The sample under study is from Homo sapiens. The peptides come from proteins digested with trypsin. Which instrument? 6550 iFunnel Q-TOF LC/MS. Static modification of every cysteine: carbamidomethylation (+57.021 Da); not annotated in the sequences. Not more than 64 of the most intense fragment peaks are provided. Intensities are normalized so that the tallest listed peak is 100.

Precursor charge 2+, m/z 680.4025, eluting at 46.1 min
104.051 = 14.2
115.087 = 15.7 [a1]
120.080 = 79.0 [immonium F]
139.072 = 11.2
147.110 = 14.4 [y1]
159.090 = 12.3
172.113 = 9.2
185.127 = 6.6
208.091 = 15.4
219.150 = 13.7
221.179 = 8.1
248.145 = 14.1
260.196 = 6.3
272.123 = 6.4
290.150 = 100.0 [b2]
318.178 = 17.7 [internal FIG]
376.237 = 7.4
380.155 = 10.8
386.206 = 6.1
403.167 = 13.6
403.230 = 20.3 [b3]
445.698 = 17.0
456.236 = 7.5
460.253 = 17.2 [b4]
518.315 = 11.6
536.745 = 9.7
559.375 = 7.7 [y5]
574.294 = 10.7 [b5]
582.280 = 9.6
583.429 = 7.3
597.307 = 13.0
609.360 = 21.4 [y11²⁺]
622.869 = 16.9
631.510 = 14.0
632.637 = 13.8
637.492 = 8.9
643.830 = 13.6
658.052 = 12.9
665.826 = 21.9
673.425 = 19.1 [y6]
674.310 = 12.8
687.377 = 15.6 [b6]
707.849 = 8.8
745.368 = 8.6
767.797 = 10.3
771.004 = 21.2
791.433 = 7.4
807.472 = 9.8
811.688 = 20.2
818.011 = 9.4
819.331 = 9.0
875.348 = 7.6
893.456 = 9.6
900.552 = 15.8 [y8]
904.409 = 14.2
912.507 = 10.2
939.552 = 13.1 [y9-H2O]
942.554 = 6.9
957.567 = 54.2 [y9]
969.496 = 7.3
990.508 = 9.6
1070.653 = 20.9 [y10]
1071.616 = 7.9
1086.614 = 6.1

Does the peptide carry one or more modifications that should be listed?
Reportable modification: yes; carbamylation on the N-terminus.

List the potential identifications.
{"(+43.01)-VFIGNLNTLVVK": "strong"}

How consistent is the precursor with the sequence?
The error is -1.3 ppm, given a calculated m/z of 680.4034.

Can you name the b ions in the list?
b2, b3, b4, b5 and b6.

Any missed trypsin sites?
Missed sites: 0.